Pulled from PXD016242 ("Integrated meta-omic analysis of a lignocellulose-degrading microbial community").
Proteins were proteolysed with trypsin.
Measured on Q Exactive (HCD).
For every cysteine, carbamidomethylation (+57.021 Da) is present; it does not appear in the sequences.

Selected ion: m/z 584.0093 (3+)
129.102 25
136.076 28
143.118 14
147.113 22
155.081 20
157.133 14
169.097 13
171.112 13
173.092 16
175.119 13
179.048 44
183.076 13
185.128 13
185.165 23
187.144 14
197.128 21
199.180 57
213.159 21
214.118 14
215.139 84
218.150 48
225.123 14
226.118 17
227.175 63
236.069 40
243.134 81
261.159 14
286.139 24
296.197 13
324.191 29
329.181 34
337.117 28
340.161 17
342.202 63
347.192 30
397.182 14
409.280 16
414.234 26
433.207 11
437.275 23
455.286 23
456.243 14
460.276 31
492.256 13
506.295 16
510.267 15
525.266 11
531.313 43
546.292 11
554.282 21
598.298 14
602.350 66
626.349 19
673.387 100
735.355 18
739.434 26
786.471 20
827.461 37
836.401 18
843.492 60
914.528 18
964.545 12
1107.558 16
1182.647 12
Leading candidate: ELVIIGGGPAGLAAAIEAK
Certainty: confident
Competing matches: none close
PTMs: none
Formula: C79H136N20O24
Calculated mass: 1749.0036 Da
Error: +1.4 ppm
Matched intensity: 67%
Bond coverage: 15 of 18
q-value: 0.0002
Source protein: FAD-dependent pyridine nucleotide-disulfide oxidoreductase (TEPIRE1_0626, F4LVR4)
Organism: Tepidanaerobacter acetatoxydans
Observed mass: 1749.006 Da
Fragment matches:
y1 147.113
y2 218.150
y3 347.192
y4 460.276
y5 531.313
y6 602.350
y7 673.387
y8 786.471
y9 843.492
y10 914.528
y11^2 506.295
y14 1182.647
b2 243.134
b3 342.202
b4 455.286
b8 739.434
b11 964.545
y1-H2O 129.102
y3-H2O 329.181
b2-H2O 225.123
b3-H2O 324.191
b4-H2O 437.275
a2 215.139
int(IG-CO) 143.118
int(GP) 155.081
int(LA-CO) 157.133
int(PA) 169.097
int(IG) 171.112
int(LA) 185.128
int(LV-CO) 185.165
int(II-CO) 199.180
int(LV) 213.159
int(AAA) 214.118
int(GPA) 226.118
int(II) 227.175
Apparently also in the isolation window: EADDTISALTHFFER, 3+, precursor 584.61. Ions: y1 175.119, y4 598.298, y5 735.355, y6 836.401, y9 1107.558